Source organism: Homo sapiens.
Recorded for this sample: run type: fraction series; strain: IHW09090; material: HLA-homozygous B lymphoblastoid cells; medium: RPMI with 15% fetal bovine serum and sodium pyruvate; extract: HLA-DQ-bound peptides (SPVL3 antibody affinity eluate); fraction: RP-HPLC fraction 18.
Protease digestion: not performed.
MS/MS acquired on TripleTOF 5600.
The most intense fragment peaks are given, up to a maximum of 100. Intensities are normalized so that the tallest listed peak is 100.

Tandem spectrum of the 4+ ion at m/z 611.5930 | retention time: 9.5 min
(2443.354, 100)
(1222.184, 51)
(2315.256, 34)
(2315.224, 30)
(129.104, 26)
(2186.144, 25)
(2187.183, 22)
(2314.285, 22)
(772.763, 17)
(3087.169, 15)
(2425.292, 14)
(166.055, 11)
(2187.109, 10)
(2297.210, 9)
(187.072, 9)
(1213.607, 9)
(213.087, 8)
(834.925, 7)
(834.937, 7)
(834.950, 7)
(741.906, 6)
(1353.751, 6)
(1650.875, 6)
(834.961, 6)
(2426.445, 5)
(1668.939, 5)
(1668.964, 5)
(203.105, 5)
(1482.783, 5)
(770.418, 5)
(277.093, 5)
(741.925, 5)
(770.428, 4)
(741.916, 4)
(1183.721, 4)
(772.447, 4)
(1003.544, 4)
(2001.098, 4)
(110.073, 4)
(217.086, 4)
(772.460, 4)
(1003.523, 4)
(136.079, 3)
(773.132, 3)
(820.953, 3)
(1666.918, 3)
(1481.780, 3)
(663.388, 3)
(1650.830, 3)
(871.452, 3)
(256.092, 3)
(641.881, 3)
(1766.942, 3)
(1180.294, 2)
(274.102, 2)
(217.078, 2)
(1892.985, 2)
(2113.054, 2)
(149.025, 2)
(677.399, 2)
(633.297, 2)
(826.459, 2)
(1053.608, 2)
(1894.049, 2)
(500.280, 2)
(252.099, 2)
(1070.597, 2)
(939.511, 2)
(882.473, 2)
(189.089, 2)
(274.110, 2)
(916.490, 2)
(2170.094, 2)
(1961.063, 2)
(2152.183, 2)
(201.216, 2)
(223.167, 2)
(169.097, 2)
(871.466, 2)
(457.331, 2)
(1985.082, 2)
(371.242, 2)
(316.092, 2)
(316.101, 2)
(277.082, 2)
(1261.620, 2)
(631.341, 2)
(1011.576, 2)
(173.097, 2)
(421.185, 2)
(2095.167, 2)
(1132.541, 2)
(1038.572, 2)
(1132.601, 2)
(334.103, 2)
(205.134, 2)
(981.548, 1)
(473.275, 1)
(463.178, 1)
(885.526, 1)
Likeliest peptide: KKGESVKRIREESGARINISEG [90%]
PTMs: none
Theoretical neutral mass: 2442.3303 Da
Mass error: +5.2 ppm
Backbone bonds with an ion: 7 of 21
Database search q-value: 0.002
From protein: Poly(rC)-binding protein 1 (PCBP1, Q15365)
Residues: 31-52
Neutral mass: 2442.343 Da
Assigned peaks:
b2++: 129.104
y2-H2O: 187.072
y3-H2O: 274.102
y7-H2O: 770.418
y15-H2O++: 834.937
y9: 916.490
y10: 1003.523
b18-NH3++: 1011.576
y11: 1132.541
precursor++: 1222.184
y12: 1261.620
y18: 2001.098
y20-NH3: 2170.094
y20: 2187.183
y21-H2O: 2297.210
y21: 2315.256
precursor: 2443.354